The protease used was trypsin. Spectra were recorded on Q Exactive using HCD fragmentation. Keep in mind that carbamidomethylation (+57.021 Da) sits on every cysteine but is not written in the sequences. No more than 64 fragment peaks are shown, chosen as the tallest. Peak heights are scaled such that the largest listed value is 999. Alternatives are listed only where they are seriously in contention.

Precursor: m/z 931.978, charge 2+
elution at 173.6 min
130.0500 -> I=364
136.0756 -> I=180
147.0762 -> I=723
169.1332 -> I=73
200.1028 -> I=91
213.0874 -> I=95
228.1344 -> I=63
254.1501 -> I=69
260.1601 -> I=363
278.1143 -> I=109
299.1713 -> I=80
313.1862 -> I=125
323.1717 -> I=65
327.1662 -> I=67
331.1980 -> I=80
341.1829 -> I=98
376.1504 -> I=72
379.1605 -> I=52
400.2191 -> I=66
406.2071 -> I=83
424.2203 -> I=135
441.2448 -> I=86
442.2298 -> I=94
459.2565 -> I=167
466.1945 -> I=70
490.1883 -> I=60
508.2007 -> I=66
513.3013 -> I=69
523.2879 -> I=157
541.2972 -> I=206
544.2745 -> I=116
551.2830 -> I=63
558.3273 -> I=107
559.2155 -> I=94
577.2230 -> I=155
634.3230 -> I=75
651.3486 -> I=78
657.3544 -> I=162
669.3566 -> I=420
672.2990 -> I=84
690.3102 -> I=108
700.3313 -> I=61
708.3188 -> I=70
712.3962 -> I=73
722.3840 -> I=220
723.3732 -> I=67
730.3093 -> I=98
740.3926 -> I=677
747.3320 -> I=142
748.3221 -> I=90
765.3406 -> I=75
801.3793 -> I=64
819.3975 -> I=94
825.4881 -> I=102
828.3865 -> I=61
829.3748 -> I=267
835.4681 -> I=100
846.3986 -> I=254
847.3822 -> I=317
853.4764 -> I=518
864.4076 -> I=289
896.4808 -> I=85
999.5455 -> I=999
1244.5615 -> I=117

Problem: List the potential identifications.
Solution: ETYNSLGVPVGSTVQAIQ (0.99)

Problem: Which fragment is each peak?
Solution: 999.5455: y10 | 147.0762: y1 | 130.0500: y1-NH3 | 260.1601: y2 | 847.3822: b8-NH3 | 864.4076: b8 | 846.3986: b8-H2O | 541.2972: y5-NH3 | 136.0756: immonium Y | 459.2565: y4 | 577.2230: b5-H2O | 747.3320: b7-H2O | 313.1862: y3-H2O | 278.1143: YN internal | 690.3102: b6-H2O | 558.3273: y5 | 341.1829: PVGS internal | 213.0874: b2-H2O | 442.2298: y4-NH3 | 200.1028: QA internal | 441.2448: y4-H2O | 331.1980: y3 | 299.1713: VQA internal | 765.3406: b7 | 376.1504: b3-H2O | 708.3188: b6 | 466.1945: TYNS internal | 254.1501: GVP internal | 508.2007: b4 | 400.2191: TVQA internal | 228.1344: VQ internal | 490.1883: b4-H2O | 379.1605: TYN internal

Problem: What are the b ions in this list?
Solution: b4, b6, b7 and b8.

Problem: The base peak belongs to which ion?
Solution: It is y10 at m/z 999.5455: the last 10 residues (PVGSTVQAIQ), charge 1+.

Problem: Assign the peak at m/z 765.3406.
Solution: The peak at m/z 765.3406 belongs to b7, i.e. the first 7 residues (ETYNSLG), charge 1+.